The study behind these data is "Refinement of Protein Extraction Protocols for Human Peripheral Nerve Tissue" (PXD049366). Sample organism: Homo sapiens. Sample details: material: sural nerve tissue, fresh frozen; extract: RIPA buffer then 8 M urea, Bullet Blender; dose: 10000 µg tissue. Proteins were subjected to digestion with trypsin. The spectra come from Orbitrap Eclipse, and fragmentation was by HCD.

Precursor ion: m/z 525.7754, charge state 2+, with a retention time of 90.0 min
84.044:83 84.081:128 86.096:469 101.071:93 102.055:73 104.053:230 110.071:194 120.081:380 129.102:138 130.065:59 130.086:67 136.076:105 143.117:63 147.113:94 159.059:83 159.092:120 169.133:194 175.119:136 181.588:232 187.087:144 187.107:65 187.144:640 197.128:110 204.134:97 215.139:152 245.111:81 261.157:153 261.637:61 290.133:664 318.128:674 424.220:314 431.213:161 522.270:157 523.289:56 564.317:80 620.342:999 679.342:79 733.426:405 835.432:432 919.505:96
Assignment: MWIPVYGGK
Chance of being right: 99%
Other possibilities: none in contention
PTMs: none | Theoretical neutral mass: 1049.5368 Da | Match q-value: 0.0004 | Protein match: Collagen alpha-1(XIV) chain (COL14A1, Q05707) | Location: 657-665 | Termini: one end was not made by the enzyme | Residues whose order the peaks leave open: none
What each peak is:
| m/z | ion |
|---|---|
| 147.11 | y1 |
| 204.13 | y2 |
| 261.16 | y3 |
| 424.22 | y4 |
| 523.29 | y5 |
| 620.34 | y6 |
| 733.43 | y7 |
| 919.51 | y8 |
| 318.13 | b2 |
| 431.21 | b3 |
| 129.10 | y1-H2O |
| 130.09 | y1-NH3 |
| 187.11 | y2-NH3 |
| 290.13 | a2 |
| 169.13 | int. PV-CO |
| 197.13 | int. PV |
| 84.08 | immonium K-NH3 |
| 86.10 | immonium L/I |
| 104.05 | immonium M |
| 136.08 | immonium Y |
| 159.09 | immonium W |